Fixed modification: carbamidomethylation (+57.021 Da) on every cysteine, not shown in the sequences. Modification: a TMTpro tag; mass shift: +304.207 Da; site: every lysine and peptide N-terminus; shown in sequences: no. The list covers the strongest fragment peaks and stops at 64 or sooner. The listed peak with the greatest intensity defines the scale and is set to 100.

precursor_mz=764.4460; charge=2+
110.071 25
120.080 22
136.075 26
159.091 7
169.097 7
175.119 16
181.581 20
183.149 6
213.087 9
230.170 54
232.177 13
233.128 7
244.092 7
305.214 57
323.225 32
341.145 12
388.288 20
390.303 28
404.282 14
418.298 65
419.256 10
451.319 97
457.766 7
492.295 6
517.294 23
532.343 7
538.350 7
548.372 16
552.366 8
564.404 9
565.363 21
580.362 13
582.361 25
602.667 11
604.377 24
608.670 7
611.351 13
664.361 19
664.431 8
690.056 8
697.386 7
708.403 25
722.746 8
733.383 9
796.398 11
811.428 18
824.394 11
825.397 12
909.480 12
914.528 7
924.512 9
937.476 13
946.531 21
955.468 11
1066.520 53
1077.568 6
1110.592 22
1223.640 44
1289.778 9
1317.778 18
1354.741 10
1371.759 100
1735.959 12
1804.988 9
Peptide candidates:
1. IWINDMK 99%
PTMs: only the fixed ones
Molecular formula: C58[13C]14H116N12[15N]4O17S
Matched intensity: 31%
Backbone bonds with an ion: 6 of 6
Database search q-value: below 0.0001
Protein: Protein strawberry notch homolog 1 (Sbno1, Q689Z5)
Observed mass: 1526.877 Da
Order not shown by the fragments: none
Assignments: 451.319 -> y1, 582.361 -> y2, 697.386 -> y3, 811.428 -> y4, 924.512 -> y5, 1110.592 -> y6, 418.298 -> b1, 604.377 -> b2, 946.531 -> b5, 1077.568 -> b6, 390.303 -> a1, 159.091 -> imm. W, 305.214 -> tag ion

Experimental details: Sampled organism(s): Mus musculus. Conditions of this sample: material: chondrocytes; extract: total protein (unenriched); fraction: 06. Proteins were cut into peptides with trypsin. Spectrometer: Orbitrap Fusion Lumos.